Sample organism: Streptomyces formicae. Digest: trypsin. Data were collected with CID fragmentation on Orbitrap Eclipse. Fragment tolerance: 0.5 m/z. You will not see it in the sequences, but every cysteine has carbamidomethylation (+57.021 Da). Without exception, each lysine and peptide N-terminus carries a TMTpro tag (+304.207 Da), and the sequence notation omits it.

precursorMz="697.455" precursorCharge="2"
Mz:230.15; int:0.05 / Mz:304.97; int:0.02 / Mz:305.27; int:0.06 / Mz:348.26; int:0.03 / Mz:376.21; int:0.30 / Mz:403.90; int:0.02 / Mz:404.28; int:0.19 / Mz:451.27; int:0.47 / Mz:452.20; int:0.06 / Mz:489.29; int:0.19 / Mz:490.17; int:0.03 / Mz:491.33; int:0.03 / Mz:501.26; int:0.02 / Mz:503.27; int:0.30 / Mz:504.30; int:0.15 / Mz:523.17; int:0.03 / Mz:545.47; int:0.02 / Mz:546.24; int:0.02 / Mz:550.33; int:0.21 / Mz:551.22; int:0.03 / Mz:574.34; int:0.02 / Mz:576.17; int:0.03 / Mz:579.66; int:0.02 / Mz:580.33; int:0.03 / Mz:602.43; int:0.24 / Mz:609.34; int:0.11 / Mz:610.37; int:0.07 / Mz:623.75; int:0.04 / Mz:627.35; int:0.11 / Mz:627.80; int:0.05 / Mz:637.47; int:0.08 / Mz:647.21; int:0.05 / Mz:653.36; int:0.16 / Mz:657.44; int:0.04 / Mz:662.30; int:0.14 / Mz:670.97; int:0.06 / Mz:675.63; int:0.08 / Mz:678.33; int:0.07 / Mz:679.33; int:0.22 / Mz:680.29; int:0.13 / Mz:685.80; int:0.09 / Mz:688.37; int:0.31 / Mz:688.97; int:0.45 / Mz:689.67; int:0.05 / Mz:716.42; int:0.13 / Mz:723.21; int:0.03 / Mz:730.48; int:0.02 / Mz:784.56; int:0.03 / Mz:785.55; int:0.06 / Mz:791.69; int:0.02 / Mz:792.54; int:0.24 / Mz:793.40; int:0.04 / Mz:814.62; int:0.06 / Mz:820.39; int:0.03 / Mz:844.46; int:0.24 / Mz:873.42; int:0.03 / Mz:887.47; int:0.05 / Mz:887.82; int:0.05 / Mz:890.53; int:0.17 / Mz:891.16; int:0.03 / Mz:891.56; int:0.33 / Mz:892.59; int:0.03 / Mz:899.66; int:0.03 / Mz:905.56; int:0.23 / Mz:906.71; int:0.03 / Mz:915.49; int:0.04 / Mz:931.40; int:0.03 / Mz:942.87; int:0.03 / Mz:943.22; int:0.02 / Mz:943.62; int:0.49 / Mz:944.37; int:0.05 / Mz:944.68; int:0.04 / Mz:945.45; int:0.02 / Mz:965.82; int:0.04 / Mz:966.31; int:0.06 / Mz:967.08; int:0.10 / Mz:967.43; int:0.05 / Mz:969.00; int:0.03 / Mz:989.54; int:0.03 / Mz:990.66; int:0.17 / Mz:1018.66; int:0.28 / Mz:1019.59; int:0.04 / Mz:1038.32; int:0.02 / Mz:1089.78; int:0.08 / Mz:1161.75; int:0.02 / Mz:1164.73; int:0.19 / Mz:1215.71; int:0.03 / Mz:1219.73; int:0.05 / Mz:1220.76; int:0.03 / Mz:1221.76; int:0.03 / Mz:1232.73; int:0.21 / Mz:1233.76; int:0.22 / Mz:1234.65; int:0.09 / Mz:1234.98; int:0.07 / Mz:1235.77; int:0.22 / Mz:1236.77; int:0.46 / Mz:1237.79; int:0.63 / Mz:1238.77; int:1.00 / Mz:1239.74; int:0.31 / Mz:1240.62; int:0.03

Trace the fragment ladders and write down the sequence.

A precursor at m/z 697.455 with charge 2+ means a neutral mass of 1392.895 Da.

For the y series, read from the C-terminus and start from water plus a proton (19.018):
y1 451.27: +432.25 = K(+304.21)
y2 550.33: +99.06 = V
y3 678.33: +128.00 = Q
y4 792.54: +114.21 = N
y5 905.56: +113.02 = L/I
y6 1018.66: +113.10 = L/I
MH+ minus the last y ion: 375.24 = A with the terminal +304.21

The b series is read from the N-terminus and starts from a proton (1.007):
b1 376.21: +375.20 = A with the terminal +304.21
b2 489.29: +113.08 = L/I
b3 602.43: +113.14 = L/I
b4 716.42: +113.99 = N
b5 844.46: +128.04 = Q
b6 943.62: +99.16 = V
From the last b ion to the whole peptide (MH+, less water): 432.27 = K(+304.21)

ALLNQVK matches; calculated mass 1392.895 Da. These steps cannot tell L from I.

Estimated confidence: confident
Fragment ions:
mz,ion
348.26,a1
376.21,b1
451.27,y1
452.20,y1 13C
489.29,b2
490.17,b2 13C
550.33,y2
551.22,y2 13C
574.34,a3
602.43,b3
678.33,y3
688.37,parent-H2O²⁺
716.42,b4
792.54,y4
793.40,y4 13C
844.46,b5
905.56,y5
906.71,y5 13C
943.62,b6
1018.66,y6
1019.59,y6 13C